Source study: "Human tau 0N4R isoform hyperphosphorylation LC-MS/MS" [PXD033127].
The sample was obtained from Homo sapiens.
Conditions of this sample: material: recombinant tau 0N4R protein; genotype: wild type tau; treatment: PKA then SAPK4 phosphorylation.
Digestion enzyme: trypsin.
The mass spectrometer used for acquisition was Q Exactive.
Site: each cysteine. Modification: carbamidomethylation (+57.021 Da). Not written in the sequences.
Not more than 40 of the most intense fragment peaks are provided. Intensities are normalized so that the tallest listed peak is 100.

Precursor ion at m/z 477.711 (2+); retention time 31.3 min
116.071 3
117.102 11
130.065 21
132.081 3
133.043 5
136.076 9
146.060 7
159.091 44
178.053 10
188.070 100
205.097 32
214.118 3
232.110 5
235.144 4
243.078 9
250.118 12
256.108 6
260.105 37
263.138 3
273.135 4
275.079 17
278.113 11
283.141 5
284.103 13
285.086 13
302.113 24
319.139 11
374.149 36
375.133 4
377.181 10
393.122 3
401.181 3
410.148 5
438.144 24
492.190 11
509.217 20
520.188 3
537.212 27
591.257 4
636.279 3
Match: VCNYVNW - almost certain
PTMs: only the fixed ones
Elemental formula: C43H59N11O12S
Intensity explained: 60%
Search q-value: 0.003
Taxon: Sus scrofa
Neutral mass: 953.407 Da
Order not fixed by the main ion series: V1-C2
Marked peaks: immonium C(cam) = 133.043 | immonium Y = 136.076 | immonium W = 159.091 | y1 = 205.097 | internal VN = 214.118 | a2 = 232.110 | internal YV-CO = 235.144 | internal NY-CO = 250.118 | b2 = 260.105 | internal YV = 263.138 | internal CN = 275.079 | internal NY = 278.113 | y2-NH3 = 302.113 | y2 = 319.139 | b3 = 374.149 | internal NYV = 377.181 | y3-NH3 = 401.181 | internal CNY = 438.144 | a4 = 509.217 | b4-NH3 = 520.188 | b4 = 537.212 | b5 = 636.279